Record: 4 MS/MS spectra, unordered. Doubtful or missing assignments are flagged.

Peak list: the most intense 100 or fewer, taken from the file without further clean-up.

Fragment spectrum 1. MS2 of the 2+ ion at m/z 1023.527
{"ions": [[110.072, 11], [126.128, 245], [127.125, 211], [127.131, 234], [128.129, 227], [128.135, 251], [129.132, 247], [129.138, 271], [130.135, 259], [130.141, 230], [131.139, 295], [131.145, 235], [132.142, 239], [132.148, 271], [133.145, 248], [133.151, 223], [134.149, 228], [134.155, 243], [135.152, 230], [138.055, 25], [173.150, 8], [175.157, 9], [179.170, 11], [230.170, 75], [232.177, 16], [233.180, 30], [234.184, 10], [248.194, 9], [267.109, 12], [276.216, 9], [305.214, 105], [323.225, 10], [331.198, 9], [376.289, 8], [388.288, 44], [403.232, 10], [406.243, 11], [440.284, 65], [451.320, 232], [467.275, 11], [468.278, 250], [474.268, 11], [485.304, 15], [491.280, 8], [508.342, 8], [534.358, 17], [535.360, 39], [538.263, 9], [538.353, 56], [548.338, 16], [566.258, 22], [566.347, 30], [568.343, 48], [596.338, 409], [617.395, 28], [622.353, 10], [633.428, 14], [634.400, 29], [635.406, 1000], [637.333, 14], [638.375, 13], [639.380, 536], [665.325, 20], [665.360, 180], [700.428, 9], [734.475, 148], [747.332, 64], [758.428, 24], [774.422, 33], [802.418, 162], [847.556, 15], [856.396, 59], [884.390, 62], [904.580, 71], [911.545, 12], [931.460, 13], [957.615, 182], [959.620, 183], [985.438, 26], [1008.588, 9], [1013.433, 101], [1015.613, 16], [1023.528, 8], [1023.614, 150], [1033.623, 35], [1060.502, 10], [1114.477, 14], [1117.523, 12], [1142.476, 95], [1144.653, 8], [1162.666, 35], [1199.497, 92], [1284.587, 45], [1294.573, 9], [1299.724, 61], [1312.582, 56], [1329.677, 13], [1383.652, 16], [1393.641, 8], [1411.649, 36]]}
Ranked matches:
  [+304.2071]-YQC[+47.9847]HEEGLVPSK[+304.2071], low
Matched peaks: {"110.072": "imm H", "126.128": "reporter ion", "127.125": "reporter ion", "127.131": "reporter ion", "128.129": "reporter ion", "128.135": "reporter ion", "129.132": "reporter ion", "129.138": "reporter ion", "130.135": "reporter ion", "130.141": "reporter ion", "131.139": "reporter ion", "131.145": "reporter ion", "132.142": "reporter ion", "132.148": "reporter ion", "133.145": "reporter ion", "133.151": "reporter ion", "134.149": "reporter ion", "134.155": "reporter ion", "135.152": "reporter ion", "267.109": "internal-HE", "305.214": "tag ion", "440.284": "a1", "451.320": "y1", "468.278": "b1", "538.353": "y2", "568.343": "a2", "596.338": "b2", "617.395": "y3-H2O", "635.406": "y3", "734.475": "y4", "747.332": "b3", "847.556": "y5", "856.396": "a4", "884.390": "b4", "904.580": "y6", "985.438": "a5", "1013.433": "b5", "1015.613": "y7-H2O", "1023.528": "precursor²⁺", "1033.623": "y7", "1114.477": "a6", "1142.476": "b6", "1144.653": "y8-H2O", "1162.666": "y8", "1199.497": "b7", "1284.587": "a8", "1294.573": "b8-H2O", "1299.724": "y9", "1312.582": "b8", "1383.652": "a9", "1393.641": "b9-H2O", "1411.649": "b9"}

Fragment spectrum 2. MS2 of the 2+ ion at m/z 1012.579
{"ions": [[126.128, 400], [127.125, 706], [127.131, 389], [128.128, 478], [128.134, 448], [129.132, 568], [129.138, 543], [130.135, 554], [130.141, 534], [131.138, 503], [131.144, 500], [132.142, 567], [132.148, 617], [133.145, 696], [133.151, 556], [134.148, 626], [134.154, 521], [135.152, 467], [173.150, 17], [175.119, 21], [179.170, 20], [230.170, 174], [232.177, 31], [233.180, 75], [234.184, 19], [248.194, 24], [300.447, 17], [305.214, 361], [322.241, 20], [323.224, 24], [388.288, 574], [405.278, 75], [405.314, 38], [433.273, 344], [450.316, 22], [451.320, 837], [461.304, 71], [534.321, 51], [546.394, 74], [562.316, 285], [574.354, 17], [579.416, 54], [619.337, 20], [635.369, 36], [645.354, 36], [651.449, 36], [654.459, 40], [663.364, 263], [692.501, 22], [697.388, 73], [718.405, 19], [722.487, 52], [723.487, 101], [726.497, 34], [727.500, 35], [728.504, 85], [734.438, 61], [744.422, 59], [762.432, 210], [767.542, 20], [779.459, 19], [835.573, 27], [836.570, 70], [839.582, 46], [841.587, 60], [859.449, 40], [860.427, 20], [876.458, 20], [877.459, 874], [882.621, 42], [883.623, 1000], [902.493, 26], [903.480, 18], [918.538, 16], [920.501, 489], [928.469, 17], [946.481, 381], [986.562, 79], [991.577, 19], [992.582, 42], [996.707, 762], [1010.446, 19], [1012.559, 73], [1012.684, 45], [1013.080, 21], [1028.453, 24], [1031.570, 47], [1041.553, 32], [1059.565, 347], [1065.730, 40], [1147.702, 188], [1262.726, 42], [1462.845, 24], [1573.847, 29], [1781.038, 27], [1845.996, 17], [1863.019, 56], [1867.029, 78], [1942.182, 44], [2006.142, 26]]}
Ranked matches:
  [+304.2071]-QETVDC[+47.9847]LK[+304.2071]K[+304.2071], low
Matched peaks: {"126.128": "reporter ion", "127.125": "reporter ion", "127.131": "reporter ion", "128.128": "reporter ion", "128.134": "reporter ion", "129.132": "reporter ion", "129.138": "reporter ion", "130.135": "reporter ion", "130.141": "reporter ion", "131.138": "reporter ion", "131.144": "reporter ion", "132.142": "reporter ion", "132.148": "reporter ion", "133.145": "reporter ion", "133.151": "reporter ion", "134.148": "reporter ion", "134.154": "reporter ion", "135.152": "reporter ion", "305.214": "tag ion", "405.278": "a1", "433.273": "b1", "451.320": "y1", "534.321": "a2", "546.394": "internal-LK[+304.2071]", "562.316": "b2", "574.354": "y4²⁺", "635.369": "a3", "645.354": "b3-H2O", "663.364": "b3", "697.388": "internal-C[+47.9847]LK[+304.2071]", "734.438": "a4", "744.422": "b4-H2O", "762.432": "b4", "859.449": "b5-H2O", "860.427": "b5-NH3", "877.459": "b5", "883.623": "y2", "996.707": "y3", "1010.446": "b6-H2O", "1028.453": "b6", "1147.702": "y4", "1262.726": "y5", "1462.845": "y7", "1573.847": "b8"}

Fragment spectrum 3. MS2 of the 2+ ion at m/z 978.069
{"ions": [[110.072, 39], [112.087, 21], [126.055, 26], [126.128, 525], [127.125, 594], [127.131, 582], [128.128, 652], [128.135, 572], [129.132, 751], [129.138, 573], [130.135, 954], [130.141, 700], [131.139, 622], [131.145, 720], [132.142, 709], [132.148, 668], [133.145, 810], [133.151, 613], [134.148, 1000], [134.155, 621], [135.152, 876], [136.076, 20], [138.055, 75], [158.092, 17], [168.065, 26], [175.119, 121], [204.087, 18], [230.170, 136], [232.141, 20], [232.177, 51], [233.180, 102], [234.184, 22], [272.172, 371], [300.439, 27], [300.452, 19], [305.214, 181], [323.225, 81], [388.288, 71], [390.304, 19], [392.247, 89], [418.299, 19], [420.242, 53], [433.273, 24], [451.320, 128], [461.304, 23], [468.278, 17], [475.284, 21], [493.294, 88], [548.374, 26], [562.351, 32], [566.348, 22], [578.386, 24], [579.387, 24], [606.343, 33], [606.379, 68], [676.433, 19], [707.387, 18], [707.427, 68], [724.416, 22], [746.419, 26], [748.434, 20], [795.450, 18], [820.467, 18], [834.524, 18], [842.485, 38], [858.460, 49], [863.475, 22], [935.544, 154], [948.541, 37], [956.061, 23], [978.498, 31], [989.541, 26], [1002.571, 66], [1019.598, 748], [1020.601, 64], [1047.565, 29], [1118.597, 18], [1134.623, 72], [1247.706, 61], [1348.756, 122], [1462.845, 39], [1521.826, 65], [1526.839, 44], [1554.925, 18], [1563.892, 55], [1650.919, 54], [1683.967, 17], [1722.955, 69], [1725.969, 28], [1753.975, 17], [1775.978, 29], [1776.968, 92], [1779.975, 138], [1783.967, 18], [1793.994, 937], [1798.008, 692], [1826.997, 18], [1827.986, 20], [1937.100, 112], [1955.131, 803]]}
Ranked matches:
  (+304.21)-STITLDWK(+304.21)EPR via the M+1 peak, high
Taxon: Homo sapiens; Stretches of unproven order: W7-E9
Matched peaks: {"112.087": "imm R-NH3", "126.128": "reporter ion", "127.125": "reporter ion", "127.131": "reporter ion", "128.128": "reporter ion", "128.135": "reporter ion", "129.132": "reporter ion", "129.138": "reporter ion", "130.135": "reporter ion", "130.141": "reporter ion", "131.139": "reporter ion", "131.145": "reporter ion", "132.142": "reporter ion", "132.148": "reporter ion", "133.145": "reporter ion", "133.151": "reporter ion", "134.148": "reporter ion", "134.155": "reporter ion", "135.152": "reporter ion", "158.092": "y1-NH3", "175.119": "y1", "272.172": "y2", "305.214": "tag ion", "392.247": "b1", "475.284": "b2-H2O", "493.294": "b2", "578.386": "a3", "579.387": "a3 M+1", "606.379": "b3", "707.427": "b4", "748.434": "internal-WK(+304.21)E", "935.544": "b6", "1002.571": "y5-NH3", "1019.598": "y5", "1020.601": "y5 M+1", "1134.623": "y6", "1247.706": "y7", "1348.756": "y8"}

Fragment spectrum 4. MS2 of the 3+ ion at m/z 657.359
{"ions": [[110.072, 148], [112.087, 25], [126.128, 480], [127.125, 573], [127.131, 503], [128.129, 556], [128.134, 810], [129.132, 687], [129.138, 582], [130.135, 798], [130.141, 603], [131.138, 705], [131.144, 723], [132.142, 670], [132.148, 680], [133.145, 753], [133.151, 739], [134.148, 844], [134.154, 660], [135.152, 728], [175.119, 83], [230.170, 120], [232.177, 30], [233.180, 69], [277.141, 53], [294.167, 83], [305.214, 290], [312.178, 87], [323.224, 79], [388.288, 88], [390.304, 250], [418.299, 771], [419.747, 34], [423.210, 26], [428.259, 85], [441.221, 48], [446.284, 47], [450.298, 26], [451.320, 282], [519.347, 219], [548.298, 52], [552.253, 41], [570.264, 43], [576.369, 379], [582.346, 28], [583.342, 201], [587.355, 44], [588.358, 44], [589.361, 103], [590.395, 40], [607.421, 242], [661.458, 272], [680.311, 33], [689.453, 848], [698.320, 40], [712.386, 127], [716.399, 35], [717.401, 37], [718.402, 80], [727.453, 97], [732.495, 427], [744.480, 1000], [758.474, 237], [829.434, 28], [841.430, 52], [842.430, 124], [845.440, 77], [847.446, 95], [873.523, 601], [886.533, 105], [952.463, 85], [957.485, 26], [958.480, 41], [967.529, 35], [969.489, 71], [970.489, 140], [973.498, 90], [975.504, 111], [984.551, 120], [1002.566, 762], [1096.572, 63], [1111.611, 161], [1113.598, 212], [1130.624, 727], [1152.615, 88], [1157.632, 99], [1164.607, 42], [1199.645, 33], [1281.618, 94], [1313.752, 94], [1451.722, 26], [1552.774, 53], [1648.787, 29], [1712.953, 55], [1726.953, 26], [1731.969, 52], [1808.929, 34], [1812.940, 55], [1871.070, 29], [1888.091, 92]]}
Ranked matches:
  [+304.2071]-ITGLC[+47.9847]QEEHRK[+304.2071], low
Matched peaks: {"110.072": "imm H", "112.087": "imm R-NH3", "126.128": "reporter ion", "127.125": "reporter ion", "127.131": "reporter ion", "128.129": "reporter ion", "128.134": "reporter ion", "129.132": "reporter ion", "129.138": "reporter ion", "130.135": "reporter ion", "130.141": "reporter ion", "131.138": "reporter ion", "131.144": "reporter ion", "132.142": "reporter ion", "132.148": "reporter ion", "133.145": "reporter ion", "133.151": "reporter ion", "134.148": "reporter ion", "134.154": "reporter ion", "135.152": "reporter ion", "294.167": "internal-HR", "305.214": "tag ion", "390.304": "a1", "418.299": "b1", "423.210": "internal-EHR", "428.259": "y4-H2O²⁺", "451.320": "y1", "519.347": "b2", "552.253": "internal-EEHR", "576.369": "b3", "590.395": "y2-NH3", "607.421": "y2", "661.458": "a4", "689.453": "b4", "727.453": "y3-NH3", "744.480": "y3", "873.523": "y4", "984.551": "y5-H2O", "1002.566": "y5", "1113.598": "y6-NH3", "1130.624": "y6", "1281.618": "y7", "1451.722": "y9", "1552.774": "y10"}

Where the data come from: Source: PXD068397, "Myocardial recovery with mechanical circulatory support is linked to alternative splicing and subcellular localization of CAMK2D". Sample origin: Homo sapiens. The peptides come from proteins digested with trypsin. MS used: Q Exactive HF-X. Charge deconvolution was applied to those fragments whose charge was readable.